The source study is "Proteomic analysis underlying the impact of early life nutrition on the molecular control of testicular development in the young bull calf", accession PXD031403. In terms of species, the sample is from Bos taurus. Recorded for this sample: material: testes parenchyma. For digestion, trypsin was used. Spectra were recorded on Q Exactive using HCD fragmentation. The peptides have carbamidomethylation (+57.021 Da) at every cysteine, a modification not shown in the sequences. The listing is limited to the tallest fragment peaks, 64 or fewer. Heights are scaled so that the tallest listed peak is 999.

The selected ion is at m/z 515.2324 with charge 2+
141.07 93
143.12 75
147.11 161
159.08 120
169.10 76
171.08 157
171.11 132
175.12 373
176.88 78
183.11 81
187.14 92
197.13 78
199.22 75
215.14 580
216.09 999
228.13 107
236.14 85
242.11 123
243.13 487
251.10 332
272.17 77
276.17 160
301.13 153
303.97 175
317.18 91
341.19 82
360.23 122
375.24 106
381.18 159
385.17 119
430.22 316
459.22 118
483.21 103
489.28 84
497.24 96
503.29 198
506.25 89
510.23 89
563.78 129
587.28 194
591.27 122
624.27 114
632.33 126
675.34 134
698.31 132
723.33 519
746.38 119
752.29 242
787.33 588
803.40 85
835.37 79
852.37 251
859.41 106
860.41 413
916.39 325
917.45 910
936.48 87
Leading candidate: IEYNESM[+15.9949]K, probability 99%
Modifications: oxidation on M7; Precursor mass error: +1.7 ppm; Matched intensity: 30%; Backbone bonds with an ion: 6 of 7; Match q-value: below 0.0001; Protein match: SWI/SNF-related matrix-associated actin-dependent regulator of chromatin subfamily E member 1 (SMARCE1, A5PKF6); Location: 124-131; Neutral mass: 1028.450 Da
Fragment ions: 787.33 is y6 | 215.14 is a2 | 723.33 is y6-CH4SO | 243.13 is b2 | 916.39 is y7 | 852.37 is y7-CH4SO | 147.11 is y1 | 381.18 is y3 | 624.27 is y5 | 317.18 is y3-CH4SO | 510.23 is y4